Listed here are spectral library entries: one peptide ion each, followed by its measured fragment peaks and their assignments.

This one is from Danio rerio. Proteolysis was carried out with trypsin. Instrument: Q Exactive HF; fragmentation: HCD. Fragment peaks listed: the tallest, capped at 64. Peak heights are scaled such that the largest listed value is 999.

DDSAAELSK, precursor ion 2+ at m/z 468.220
```text
661.290[999]
216.438[556]
246.124[534]
705.373[472] = y7
185.056[342]
547.315[312] = y5
231.061[293] = b2
546.261[224]
187.087[221]
203.067[220] = a2
618.342[210] = y6
216.411[189]
274.118[186]
300.081[147] = b3-H2O
304.004[130]
147.113[125] = y1
303.967[122]
347.229[114] = y3
234.145[108] = y2
548.307[103]
418.203[102]
159.092[90]
198.033[72]
822.106[63]
626.521[62]
231.850[62]
159.077[61]
343.127[57]
```
Est. probability: 99%

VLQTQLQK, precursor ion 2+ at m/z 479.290
```text
185.165[999] = a2
745.419[810] = y6
617.362[489] = y5
728.394[458] = y6-NH3
213.160[278] = b2
858.504[248] = y7
727.409[204] = y6-H2O
364.209[197] = y6-H2O(2+)
388.254[147] = y3
216.041[121]
147.113[119] = y1
341.145[115]
242.150[113] = internal LQ
275.171[106] = y2
258.145[101] = y2-NH3
230.113[85] = internal QT
471.257[77] = internal LQTQ
454.229[77]
516.315[74] = y4
710.391[67]
323.133[64]
257.160[62] = y2-H2O
420.749[56] = y7-H2O(2+)
453.245[53]
496.832[53]
499.289[49] = y4-NH3
429.755[47] = y7(2+)
581.306[46]
341.219[44] = b3
711.373[44]
358.172[44] = internal QTQ
412.238[42]
249.160[38]
304.003[36]
343.197[36] = internal LQT
216.015[36]
498.304[31] = y4-H2O
841.484[29] = y7-NH3
370.208[27] = internal QLQ
340.161[26] = internal QTQ-H2O
212.104[25] = internal QT-H2O
599.325[25]
745.574[25]
355.694[25]
709.402[23]
219.150[23]
297.118[23]
240.134[22]
681.311[22]
225.123[22]
355.204[21]
582.294[20]
185.091[20]
373.212[19] = y6(2+)
840.495[19] = y7-H2O
443.263[18]
347.178[18]
426.235[18]
353.181[17]
356.189[17]
695.369[17]
195.077[16]
460.814[16]
488.278[15]
```
Est. probability: 99%